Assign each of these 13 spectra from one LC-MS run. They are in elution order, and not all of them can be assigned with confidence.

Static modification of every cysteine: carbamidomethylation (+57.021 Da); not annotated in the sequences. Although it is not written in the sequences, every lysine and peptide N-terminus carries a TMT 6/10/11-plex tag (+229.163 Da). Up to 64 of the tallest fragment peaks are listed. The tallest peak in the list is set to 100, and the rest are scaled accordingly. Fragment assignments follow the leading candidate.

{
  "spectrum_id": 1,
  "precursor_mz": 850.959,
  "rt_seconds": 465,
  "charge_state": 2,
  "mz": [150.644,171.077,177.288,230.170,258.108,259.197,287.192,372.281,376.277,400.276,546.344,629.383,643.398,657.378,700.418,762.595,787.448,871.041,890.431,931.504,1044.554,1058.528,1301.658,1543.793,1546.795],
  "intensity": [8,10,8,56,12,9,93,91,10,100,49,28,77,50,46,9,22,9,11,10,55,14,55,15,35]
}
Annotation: 171.077 -> P[+15.9949]G internal, 230.170 -> whole tag, 258.108 -> P[+15.9949]GS internal, 259.197 -> a1, 287.192 -> b1, 372.281 -> a2, 376.277 -> y1, 400.276 -> b2, 546.344 -> y3, 629.383 -> a5, 643.398 -> y4, 657.378 -> b5, 700.418 -> y5, 787.448 -> y6, 931.504 -> y8, 1044.554 -> y9, 1058.528 -> b10, 1301.658 -> y12
Putative peptide: GLP[+15.9949]GSP[+15.9949]GSSGPP[+15.9949]GK
Probability: 0.70

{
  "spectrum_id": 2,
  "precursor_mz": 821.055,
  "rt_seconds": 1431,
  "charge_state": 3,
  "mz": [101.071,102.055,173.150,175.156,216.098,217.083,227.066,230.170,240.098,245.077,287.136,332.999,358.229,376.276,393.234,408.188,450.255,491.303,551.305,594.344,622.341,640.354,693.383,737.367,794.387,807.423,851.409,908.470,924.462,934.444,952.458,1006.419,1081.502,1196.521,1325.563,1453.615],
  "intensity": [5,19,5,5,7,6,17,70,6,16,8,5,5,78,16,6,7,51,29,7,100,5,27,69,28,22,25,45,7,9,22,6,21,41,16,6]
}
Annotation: 101.071 -> Imm-Q, 102.055 -> Imm-E, 216.098 -> TN internal, 217.083 -> ED-CO internal, 227.066 -> ED-H2O internal, 230.170 -> whole tag, 245.077 -> ED internal, 287.136 -> TNA internal, 376.276 -> y1, 393.234 -> b1, 450.255 -> b2, 491.303 -> y2, 551.305 -> b3, 594.344 -> a4, 622.341 -> b4, 693.383 -> y4, 737.367 -> b5, 794.387 -> b6, 807.423 -> y5, 851.409 -> b7, 908.470 -> y6, 924.462 -> a8, 934.444 -> b8-H2O, 952.458 -> b8, 1081.502 -> b9, 1196.521 -> b10, 1325.563 -> b11
Putative peptide: YGTAN[+0.9840]GGTEDEQVTNAMDK selected as M+1
Probability: 0.90
Intensity explained: 94%
Backbone bonds with an ion: 16 of 18
Source protein: Transaldolase (taldo1, Q6P6Y0)
Taxon: Danio rerio

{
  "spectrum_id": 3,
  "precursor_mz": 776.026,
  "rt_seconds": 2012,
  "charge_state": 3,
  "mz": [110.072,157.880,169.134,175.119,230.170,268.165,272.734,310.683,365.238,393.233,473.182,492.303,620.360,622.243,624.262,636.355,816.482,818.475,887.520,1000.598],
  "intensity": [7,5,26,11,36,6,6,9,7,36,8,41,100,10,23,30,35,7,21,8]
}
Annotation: 175.119 -> y1, 230.170 -> whole tag, 268.165 -> PVA internal, 365.238 -> a1, 393.233 -> b1, 492.303 -> b2, 620.360 -> b3, 622.243 -> y5-H2O, 816.482 -> b5, 887.520 -> b6, 1000.598 -> b7
Putative peptide: YVQPVALPN[+0.9840]GCAADGTM[+15.9949]CR
Probability: 0.50
Alternative assignments: YVQPVALP[+15.9949]NGCAADGTMCR selected as M+1 (0.30)

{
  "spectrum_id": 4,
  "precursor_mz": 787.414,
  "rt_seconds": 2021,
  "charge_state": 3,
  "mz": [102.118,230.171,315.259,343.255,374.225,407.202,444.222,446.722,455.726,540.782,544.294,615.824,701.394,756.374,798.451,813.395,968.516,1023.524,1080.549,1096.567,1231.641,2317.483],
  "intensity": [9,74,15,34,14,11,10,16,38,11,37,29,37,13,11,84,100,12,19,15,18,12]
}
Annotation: 230.171 -> whole tag, 374.225 -> b2, 544.294 -> b4, 701.394 -> y7, 756.374 -> b6, 798.451 -> y8, 813.395 -> b7, 968.516 -> y10, 1023.524 -> b9, 1080.549 -> b10, 1096.567 -> y12
Putative peptide: GSP[+15.9949]GPDGPLGLAGAP[+15.9949]GPP[+15.9949]GVIGSR
Probability: 0.40

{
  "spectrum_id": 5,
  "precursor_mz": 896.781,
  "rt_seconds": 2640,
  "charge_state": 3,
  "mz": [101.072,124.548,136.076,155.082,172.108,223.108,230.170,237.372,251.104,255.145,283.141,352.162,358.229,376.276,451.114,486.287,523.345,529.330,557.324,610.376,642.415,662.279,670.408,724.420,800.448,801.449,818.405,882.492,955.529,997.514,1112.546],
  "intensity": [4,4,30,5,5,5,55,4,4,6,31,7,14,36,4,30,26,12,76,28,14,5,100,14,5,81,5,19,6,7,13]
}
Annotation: 101.072 -> Imm-Q, 136.076 -> Imm-Y, 155.082 -> PG internal, 223.108 -> SY-CO internal, 230.170 -> whole tag, 251.104 -> SY internal, 283.141 -> PGQ internal, 358.229 -> b1, 376.276 -> y1, 486.287 -> b2, 523.345 -> y2, 529.330 -> a3, 557.324 -> b3, 610.376 -> y3, 642.415 -> a4, 662.279 -> PGQSYE internal, 670.408 -> b4, 724.420 -> y4, 801.449 -> b5, 882.492 -> y6, 955.529 -> b7, 997.514 -> y7, 1112.546 -> y8
Putative peptide: QQAIMPGQSYELDDGTNSFK selected as M+1
Probability: 0.99
Intensity explained: 94%
Backbone bonds with an ion: 13 of 19
Source protein: Heterogeneous nuclear ribonucleoprotein L2 (hnrnpl2, A8KC22)
Taxon: Danio rerio

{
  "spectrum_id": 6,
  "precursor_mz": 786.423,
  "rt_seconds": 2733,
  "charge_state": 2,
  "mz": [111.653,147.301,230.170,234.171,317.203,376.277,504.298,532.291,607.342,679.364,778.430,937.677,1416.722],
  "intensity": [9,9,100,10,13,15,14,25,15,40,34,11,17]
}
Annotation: 230.170 -> whole tag, 317.203 -> b1, 376.277 -> y1, 504.298 -> a4, 532.291 -> b4, 607.342 -> y3, 679.364 -> b5, 778.430 -> b6
Putative peptide: SSGAFVWACK selected as M+1
Probability: 0.99
Intensity explained: 82%
Backbone bonds with an ion: 6 of 9
Source protein: Isocitrate dehydrogenase [NADP] (idh2, Q7ZUP6)
Taxon: Danio rerio

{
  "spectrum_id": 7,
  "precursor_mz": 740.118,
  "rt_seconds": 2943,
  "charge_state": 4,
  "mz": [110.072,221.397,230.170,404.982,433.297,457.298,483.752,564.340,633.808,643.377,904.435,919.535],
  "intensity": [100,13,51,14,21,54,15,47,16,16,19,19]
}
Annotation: 110.072 -> Imm-H, 230.170 -> whole tag, 433.297 -> y2, 457.298 -> b2, 483.752 -> b6(2+), 564.340 -> y3, 633.808 -> b9(2+), 643.377 -> b3
Putative peptide: QVWHDANADYNAADTHLEIMGK
Probability: 0.90
Intensity explained: 83%
Backbone bonds with an ion: 6 of 21
Source protein: Guanidinoacetate N-methyltransferase (gamt, Q71N41)
Taxon: Danio rerio

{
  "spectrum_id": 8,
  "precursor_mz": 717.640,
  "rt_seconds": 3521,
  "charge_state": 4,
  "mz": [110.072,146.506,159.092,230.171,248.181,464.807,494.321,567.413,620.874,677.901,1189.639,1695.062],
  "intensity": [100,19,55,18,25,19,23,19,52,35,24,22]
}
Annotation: 110.072 -> Imm-H, 159.092 -> Imm-W, 230.171 -> whole tag, 464.807 -> b4(2+), 620.874 -> b7(2+), 677.901 -> b8(2+), 1189.639 -> y10
Putative peptide: KINNSPQNWHQLENIGNFVR selected as M+1
Probability: 0.60

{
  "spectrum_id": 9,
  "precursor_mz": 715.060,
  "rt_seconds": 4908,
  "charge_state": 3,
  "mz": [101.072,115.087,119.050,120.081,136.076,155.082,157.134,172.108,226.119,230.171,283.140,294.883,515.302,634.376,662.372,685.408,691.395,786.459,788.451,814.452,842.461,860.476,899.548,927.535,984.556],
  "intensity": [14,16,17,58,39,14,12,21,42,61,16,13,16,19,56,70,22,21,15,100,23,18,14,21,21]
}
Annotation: none
Putative peptide: none found

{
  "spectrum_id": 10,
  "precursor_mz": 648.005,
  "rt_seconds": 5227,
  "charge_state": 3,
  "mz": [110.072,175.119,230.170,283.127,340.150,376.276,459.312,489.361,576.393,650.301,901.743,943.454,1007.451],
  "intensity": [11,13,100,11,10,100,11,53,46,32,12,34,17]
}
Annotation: 230.170 -> whole tag, 376.276 -> y1, 489.361 -> y2, 576.393 -> y3, 650.301 -> b4, 943.454 -> b7-CH4SO, 1007.451 -> b7
Putative peptide: M[+15.9949]DSALEDLNMSLK selected as M+1
Probability: 0.90
Intensity explained: 85%
Backbone bonds with an ion: 5 of 12
Source protein: glutathione transferase (gstt1a, E7EZ94)
Taxon: Danio rerio

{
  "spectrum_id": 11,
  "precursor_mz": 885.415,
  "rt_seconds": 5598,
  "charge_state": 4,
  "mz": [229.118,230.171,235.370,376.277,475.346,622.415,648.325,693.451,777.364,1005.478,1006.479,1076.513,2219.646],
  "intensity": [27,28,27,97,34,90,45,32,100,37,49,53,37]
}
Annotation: 229.118 -> ID internal, 230.171 -> whole tag, 376.277 -> y1, 475.346 -> y2, 622.415 -> y3, 648.325 -> b4, 693.451 -> y4, 777.364 -> b5, 1005.478 -> b7, 1006.479 -> b7 13C, 1076.513 -> b8
Putative peptide: MSEAEIDALMQGQEDENGCVNYEAFVK selected as M+3
Probability: 0.75
Alternative assignments: MSEAEIDALMQGQEDEN[+0.9840]GCVNYEAFVK selected as M+2 (0.10)
Deamidation and a 13C precursor both add about 1 Da.
Source protein: Myosin, light chain 1, alkali; skeletal, fast (myl1, Q6P0G6)
Taxon: Danio rerio

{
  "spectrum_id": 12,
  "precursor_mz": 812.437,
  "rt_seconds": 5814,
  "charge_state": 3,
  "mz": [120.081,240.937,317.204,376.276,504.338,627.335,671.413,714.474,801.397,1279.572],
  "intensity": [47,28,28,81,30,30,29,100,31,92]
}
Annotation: 120.081 -> Imm-F, 317.204 -> b1, 376.276 -> y1, 504.338 -> y2, 627.335 -> b3, 714.474 -> y4, 801.397 -> b5, 1279.572 -> b9
Putative peptide: SYFSSFTDDIISQPLQK selected as M+1
Probability: 0.90
Intensity explained: 89%
Backbone bonds with an ion: 7 of 16
Source protein: Mitochondrial import receptor subunit TOM70 (tomm70a, Q6PBY6)
Taxon: Danio rerio

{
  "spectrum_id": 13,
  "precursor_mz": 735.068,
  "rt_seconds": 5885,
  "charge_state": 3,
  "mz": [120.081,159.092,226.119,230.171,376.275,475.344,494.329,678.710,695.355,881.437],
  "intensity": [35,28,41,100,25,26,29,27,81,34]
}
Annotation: 120.081 -> Imm-F, 159.092 -> Imm-W, 226.119 -> PQ internal, 230.171 -> whole tag, 376.275 -> y1, 475.344 -> y2, 695.355 -> b4, 881.437 -> b5
Putative peptide: TYSNWPTFPQLYVK selected as M+1
Probability: 0.90
Intensity explained: 87%
Backbone bonds with an ion: 4 of 13
Source protein: Glutaredoxin 3 (glrx3, Q5XJ54)
Taxon: Danio rerio

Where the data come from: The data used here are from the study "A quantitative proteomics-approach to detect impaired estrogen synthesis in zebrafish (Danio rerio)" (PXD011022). This one is from Danio rerio. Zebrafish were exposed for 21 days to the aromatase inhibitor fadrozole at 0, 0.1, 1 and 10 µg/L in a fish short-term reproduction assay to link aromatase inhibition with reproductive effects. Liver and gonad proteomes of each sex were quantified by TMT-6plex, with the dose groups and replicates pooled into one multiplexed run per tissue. Experimental condition: material: testis; time: 21 days exposure. Proteins were subjected to digestion with trypsin. Mass spectrometer: Q Exactive.